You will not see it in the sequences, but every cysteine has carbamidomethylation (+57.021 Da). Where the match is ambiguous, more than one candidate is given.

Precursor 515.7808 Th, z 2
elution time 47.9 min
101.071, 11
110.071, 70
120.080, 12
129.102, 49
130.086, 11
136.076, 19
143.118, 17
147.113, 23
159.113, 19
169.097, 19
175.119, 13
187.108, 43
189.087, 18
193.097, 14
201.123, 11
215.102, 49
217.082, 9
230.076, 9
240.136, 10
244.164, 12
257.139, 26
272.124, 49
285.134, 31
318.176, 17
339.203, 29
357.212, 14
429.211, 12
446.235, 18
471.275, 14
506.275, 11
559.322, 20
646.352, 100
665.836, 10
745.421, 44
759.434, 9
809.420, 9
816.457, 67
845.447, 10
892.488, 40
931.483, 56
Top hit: VDGLSLQNGK
Match confidence: 0.99
Calculated mass: 1029.5455 Da; Error: +1.5 ppm; Matched intensity: 54%; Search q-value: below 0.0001
Assigned peaks: 646.352 -> y6 | 816.457 -> y8 | 931.483 -> y9 | 129.102 -> y1-H2O | 215.102 -> b2 | 272.124 -> b3 | 187.108 -> a2 | 147.113 -> y1 | 559.322 -> y5 | 446.235 -> y4 | 318.176 -> y3 | 429.211 -> y4-NH3 | 201.123 -> internal-LS | 101.071 -> imm. Q | 130.086 -> y1-NH3 | 809.420 -> b8-H2O | 759.434 -> y7

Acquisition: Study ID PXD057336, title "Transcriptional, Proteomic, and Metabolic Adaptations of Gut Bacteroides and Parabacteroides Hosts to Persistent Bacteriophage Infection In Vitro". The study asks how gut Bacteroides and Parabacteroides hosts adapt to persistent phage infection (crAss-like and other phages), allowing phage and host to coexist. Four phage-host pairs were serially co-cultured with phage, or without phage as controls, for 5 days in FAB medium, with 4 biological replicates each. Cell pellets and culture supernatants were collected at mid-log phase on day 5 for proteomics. Enzyme: trypsin. Instrument: Orbitrap Exploris 480; fragmentation: HCD.